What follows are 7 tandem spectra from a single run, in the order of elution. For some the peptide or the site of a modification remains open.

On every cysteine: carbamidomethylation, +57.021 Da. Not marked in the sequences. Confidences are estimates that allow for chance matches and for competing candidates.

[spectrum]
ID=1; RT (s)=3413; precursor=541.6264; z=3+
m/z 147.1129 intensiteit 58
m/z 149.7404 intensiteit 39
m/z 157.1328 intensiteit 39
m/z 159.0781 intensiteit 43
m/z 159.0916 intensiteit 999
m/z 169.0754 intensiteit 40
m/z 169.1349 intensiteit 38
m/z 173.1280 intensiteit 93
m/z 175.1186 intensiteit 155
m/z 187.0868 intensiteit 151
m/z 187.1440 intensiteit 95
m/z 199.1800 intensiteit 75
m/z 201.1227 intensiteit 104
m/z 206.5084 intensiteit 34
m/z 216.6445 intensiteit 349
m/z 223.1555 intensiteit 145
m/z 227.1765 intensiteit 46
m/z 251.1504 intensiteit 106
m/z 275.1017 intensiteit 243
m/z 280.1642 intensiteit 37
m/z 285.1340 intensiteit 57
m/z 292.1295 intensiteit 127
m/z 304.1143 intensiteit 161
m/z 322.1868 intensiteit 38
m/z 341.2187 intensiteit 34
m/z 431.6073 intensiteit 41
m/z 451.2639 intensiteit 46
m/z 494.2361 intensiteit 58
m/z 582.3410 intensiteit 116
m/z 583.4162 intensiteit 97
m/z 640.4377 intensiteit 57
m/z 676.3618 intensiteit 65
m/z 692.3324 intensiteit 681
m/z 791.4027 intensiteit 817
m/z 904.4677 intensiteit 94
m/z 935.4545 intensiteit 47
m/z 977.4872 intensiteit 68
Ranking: {"HLAIFHLDTEASIR": 0.99}
Ion assignments: 175.12 y1 | 223.16 a2 | 251.15 b2 | 322.19 b3 | 582.34 b5 | 676.36 y6 | 904.47 y8

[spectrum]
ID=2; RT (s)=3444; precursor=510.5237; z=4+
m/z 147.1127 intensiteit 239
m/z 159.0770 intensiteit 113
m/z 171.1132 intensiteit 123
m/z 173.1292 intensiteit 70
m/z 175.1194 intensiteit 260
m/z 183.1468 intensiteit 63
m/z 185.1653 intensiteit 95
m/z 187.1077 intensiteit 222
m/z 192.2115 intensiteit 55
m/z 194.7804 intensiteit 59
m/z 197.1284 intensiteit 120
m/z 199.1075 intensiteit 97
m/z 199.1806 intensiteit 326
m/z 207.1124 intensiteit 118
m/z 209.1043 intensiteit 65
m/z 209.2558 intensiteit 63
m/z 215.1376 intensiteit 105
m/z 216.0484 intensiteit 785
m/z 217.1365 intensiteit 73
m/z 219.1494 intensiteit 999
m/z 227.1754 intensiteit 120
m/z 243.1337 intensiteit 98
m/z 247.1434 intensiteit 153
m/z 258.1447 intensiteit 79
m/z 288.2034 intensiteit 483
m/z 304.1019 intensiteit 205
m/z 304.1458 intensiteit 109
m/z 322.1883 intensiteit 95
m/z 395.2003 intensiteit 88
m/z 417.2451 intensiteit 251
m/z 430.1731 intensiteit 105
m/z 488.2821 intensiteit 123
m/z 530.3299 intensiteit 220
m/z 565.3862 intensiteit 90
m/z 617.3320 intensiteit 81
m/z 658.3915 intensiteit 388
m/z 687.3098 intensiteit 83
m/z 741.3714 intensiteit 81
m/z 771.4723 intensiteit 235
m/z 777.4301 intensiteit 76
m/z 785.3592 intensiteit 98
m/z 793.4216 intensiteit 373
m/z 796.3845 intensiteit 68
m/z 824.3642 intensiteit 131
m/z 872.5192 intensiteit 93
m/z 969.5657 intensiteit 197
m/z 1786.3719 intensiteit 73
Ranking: {"FVSAVHYEHPTIQIELR": 0.99}
Ion assignments: 175.12 y1 | 219.15 a2 | 247.14 b2 | 258.14 internal VSA | 288.20 y2 | 417.25 y3 | 430.17 internal HYE | 530.33 y4 | 658.39 y5 | 771.47 y6 | 872.52 y7 | 969.57 y8

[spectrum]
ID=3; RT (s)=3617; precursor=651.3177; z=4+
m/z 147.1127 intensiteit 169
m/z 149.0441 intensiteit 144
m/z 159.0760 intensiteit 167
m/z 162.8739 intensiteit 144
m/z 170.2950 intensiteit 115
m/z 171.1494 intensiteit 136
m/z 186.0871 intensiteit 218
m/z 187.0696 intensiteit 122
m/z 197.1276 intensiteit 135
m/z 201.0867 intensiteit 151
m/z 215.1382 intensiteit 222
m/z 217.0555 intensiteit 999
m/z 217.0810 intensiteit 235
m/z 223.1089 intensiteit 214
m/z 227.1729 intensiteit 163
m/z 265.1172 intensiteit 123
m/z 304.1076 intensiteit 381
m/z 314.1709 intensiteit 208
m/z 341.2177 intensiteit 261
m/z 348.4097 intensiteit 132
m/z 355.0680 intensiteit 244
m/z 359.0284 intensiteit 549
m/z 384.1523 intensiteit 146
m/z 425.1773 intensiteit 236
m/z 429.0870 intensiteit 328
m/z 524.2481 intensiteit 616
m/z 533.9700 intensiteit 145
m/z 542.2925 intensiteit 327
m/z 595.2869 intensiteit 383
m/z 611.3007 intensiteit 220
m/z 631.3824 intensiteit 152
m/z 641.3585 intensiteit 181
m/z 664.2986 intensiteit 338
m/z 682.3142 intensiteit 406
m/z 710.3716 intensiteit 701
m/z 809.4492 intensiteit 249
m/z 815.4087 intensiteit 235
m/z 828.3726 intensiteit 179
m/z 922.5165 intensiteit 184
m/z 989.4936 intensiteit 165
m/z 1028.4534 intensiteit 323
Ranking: {"HSAEVASYQDNIGQLENDLRNTK": 0.90}
Ion assignments: 147.11 y1 | 425.18 b4 | 524.25 b5 | 595.29 b6 | 631.38 y5 | 664.30 b7-H2O | 682.31 b7 | 815.41 y14²⁺ | 989.49 y8

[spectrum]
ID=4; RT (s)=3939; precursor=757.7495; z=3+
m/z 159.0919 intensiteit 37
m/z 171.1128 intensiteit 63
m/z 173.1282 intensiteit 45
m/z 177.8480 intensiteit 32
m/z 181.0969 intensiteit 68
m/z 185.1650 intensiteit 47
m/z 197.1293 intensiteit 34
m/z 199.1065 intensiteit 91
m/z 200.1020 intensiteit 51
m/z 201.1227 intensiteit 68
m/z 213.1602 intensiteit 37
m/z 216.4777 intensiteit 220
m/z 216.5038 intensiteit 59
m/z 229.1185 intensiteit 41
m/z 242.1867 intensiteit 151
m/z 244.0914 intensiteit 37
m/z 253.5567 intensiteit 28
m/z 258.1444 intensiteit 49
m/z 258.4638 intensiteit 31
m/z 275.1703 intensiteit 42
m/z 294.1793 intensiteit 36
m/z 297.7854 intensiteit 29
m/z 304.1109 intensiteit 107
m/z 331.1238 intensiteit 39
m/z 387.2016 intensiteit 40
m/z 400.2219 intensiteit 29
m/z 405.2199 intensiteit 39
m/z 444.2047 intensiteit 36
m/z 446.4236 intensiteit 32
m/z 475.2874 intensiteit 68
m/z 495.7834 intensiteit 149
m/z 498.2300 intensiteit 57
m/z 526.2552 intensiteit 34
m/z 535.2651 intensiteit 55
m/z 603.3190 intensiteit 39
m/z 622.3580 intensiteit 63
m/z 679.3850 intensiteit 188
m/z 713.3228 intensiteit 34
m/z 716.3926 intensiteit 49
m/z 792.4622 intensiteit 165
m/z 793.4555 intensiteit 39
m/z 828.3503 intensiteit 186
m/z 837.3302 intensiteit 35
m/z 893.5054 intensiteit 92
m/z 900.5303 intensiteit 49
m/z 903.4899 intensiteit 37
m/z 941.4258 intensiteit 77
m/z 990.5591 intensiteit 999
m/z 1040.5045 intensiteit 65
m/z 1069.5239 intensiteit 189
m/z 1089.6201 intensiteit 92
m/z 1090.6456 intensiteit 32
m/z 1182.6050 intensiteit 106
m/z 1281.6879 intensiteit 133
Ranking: {"LKPSNAQSQDIVPTIGFSIQK": 0.99}
Ion assignments: 171.11 internal IG | 173.13 internal SI-CO | 181.10 internal PT-H2O | 185.17 internal IV-CO | 197.13 internal VP | 199.11 internal PT | 200.10 internal AQ | 201.12 internal SI | 213.16 internal IV | 229.12 internal DI | 242.19 b2 | 244.09 internal QD | 258.14 y2-NH3 | 275.17 y2 | 331.12 internal SQD | 444.20 internal SQDI | 475.29 y4 | 495.78 y9²⁺ | 498.23 internal PSNAQ | 526.26 b10-H2O²⁺ | 535.27 b10²⁺ | 622.36 y5 | 679.39 y6 | 792.46 y7 | 893.51 y8 | 990.56 y9 | 1069.52 b10 | 1089.62 y10 | 1182.61 b11 | 1281.69 b12

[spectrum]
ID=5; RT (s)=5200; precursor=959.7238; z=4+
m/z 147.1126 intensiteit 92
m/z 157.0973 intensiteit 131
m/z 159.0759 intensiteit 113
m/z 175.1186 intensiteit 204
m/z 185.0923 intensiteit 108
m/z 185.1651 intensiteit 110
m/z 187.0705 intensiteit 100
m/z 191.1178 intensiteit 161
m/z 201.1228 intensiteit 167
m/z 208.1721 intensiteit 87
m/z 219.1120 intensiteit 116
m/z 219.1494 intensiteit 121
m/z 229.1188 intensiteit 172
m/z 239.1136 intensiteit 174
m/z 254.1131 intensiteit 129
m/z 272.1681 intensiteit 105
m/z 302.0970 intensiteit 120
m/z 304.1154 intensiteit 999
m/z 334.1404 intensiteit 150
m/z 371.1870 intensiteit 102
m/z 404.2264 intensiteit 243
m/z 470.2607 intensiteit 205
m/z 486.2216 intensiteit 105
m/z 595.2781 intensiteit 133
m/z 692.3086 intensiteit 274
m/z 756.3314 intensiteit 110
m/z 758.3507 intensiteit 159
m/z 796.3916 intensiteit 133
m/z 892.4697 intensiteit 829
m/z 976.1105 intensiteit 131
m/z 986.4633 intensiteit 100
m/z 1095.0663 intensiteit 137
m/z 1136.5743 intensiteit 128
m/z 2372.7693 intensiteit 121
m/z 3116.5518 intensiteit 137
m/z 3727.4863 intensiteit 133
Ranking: {"HTLDQYVESDYTLLYLHHGLTSDNKPSFSWLR": 0.60}
Ion assignments: 175.12 y1 | 239.11 b2 | 304.12 internal TSD | 595.28 b5 | 758.35 b6 | 892.47 y7 | 986.46 b8

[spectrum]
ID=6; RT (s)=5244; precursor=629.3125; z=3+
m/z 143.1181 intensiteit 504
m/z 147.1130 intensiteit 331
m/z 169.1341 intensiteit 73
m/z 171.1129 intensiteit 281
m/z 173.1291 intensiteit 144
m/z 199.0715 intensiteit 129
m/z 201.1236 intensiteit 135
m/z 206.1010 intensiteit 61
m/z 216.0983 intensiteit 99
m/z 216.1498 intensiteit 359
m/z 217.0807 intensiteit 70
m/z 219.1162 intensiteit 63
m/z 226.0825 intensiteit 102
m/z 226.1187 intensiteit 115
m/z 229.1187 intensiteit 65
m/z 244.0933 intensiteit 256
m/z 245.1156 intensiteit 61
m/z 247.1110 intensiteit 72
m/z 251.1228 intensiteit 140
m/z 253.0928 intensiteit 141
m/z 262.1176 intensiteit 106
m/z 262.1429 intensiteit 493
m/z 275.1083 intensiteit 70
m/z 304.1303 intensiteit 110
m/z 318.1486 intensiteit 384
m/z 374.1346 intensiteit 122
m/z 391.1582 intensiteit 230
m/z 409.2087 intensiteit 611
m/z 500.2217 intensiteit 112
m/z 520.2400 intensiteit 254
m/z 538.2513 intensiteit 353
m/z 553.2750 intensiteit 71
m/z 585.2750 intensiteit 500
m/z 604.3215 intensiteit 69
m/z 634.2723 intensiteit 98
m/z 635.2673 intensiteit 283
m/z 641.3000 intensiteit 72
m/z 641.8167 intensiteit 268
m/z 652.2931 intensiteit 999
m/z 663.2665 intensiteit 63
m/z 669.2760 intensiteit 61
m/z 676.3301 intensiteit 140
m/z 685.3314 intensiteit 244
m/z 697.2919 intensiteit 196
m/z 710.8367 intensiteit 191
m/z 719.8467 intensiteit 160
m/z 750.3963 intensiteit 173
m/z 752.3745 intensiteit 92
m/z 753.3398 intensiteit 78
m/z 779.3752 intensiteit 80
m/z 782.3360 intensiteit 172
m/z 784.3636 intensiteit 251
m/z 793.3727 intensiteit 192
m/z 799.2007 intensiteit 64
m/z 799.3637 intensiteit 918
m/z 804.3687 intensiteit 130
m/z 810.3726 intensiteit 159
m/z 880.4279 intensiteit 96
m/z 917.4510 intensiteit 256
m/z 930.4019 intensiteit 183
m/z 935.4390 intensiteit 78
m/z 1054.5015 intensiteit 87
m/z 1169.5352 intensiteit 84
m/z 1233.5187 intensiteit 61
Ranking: {"YRDFDIPVEFSGVWR": 0.90}
Ion assignments: 604.32 y5 | 641.82 b10²⁺ | 676.33 b11-H2O²⁺ | 685.33 b11²⁺ | 697.29 b5 | 810.37 b6 | 880.43 y7

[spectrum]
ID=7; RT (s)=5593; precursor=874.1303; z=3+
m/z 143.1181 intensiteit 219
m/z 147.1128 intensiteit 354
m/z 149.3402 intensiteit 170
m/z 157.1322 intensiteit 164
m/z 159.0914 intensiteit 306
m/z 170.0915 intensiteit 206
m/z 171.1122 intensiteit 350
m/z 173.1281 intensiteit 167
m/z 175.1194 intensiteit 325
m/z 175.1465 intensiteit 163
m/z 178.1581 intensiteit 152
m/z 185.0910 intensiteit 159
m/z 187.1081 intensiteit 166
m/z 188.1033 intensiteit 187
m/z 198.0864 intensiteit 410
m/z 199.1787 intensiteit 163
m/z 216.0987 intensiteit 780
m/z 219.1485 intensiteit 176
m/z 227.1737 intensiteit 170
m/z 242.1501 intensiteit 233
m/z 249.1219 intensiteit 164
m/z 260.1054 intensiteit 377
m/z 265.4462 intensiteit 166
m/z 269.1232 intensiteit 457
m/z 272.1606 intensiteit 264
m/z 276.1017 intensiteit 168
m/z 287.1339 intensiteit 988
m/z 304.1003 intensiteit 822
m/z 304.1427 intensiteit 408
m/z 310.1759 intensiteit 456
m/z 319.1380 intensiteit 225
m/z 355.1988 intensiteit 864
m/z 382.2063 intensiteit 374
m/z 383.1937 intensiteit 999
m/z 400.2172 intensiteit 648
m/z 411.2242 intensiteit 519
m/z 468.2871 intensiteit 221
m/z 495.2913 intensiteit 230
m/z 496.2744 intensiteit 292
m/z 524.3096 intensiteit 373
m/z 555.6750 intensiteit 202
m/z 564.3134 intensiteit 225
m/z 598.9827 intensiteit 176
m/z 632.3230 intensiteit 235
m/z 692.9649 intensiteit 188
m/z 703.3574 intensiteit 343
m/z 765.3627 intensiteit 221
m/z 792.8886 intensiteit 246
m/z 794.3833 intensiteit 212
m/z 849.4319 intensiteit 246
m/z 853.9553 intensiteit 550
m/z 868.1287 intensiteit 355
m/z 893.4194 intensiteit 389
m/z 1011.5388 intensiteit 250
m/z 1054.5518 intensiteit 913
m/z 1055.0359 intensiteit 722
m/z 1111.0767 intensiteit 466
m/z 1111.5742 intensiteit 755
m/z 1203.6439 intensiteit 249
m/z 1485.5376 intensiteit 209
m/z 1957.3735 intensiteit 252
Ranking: {"QSALISWQPPRAEIENYILTYK": 0.90}
Ion assignments: 147.11 y1 | 159.09 immonium W | 188.10 a2 | 198.09 b2-H2O | 199.18 internal LI-CO | 216.10 b2 | 227.17 internal LI | 269.12 b3-H2O | 272.16 internal SAL | 287.13 b3 | 310.18 y2 | 382.21 b4-H2O | 383.19 b4-NH3 | 400.22 b4 | 411.22 y3 | 495.29 b5-H2O | 496.27 b5-NH3 | 524.31 y4 | 853.96 b15²⁺ | 868.13 prec-H2O³⁺ | 1011.54 b9 | 1054.55 y17²⁺ | 1111.08 y18²⁺ | 1111.57 y18²⁺ M+1

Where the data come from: The sample was sourced from Bos taurus. Experimental condition: material: anterior pituitary; time: 21 weeks of age. Peptides were generated by digestion with trypsin. Acquisition: HCD on Q Exactive HF.